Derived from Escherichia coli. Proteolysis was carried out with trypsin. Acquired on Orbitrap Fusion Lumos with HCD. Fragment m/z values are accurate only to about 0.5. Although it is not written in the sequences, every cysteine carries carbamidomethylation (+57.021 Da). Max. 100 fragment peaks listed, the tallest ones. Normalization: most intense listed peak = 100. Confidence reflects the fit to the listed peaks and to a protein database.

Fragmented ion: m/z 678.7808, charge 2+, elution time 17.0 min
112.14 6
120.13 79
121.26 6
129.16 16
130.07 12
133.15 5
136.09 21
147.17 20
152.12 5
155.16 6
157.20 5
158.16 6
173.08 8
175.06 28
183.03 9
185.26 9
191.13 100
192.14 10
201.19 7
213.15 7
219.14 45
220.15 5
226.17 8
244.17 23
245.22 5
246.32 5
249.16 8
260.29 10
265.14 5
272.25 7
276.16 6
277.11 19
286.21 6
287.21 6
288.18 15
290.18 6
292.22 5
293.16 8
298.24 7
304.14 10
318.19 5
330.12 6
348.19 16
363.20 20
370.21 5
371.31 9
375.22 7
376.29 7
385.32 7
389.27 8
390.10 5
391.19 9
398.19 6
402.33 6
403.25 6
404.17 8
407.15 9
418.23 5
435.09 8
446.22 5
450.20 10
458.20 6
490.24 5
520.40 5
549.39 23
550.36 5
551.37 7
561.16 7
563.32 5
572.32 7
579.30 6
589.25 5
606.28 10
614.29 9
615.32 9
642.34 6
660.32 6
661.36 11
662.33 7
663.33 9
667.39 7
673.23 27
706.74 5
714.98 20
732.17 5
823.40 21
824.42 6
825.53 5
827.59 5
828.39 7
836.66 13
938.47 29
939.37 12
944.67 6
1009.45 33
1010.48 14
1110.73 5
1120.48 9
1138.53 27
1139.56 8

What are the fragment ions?
147.17 [y1], 260.29 [y2], 389.27 [y3], 549.39 [y4], 663.33 [y5], 823.40 [y6], 938.47 [y7], 1009.45 [y8], 1138.53 [y9], 219.14 [b2], 348.19 [b3], 129.16 [y1-H2O], 371.31 [y3-H2O], 1120.48 [y9-H2O], 201.19 [b2-H2O], 330.12 [b3-H2O], 191.13 [a2], 391.19 [a4], 120.13 [F immonium], 550.36 [y4 isotope], 824.42 [y6 isotope], 939.37 [y7 isotope], 1010.48 [y8 isotope], 1139.56 [y9 isotope]

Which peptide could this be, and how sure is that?
AFEADCNCELK (0.99)

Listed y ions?
y1, y2, y3, y4, y5, y6, y7, y8 and y9.

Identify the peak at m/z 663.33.
m/z 663.33 is due to y5, that is, the last 5 residues (NCELK), charge 1+.

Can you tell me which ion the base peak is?
m/z 191.13 is a2: the first 2 residues (AF), charge 1+, minus CO.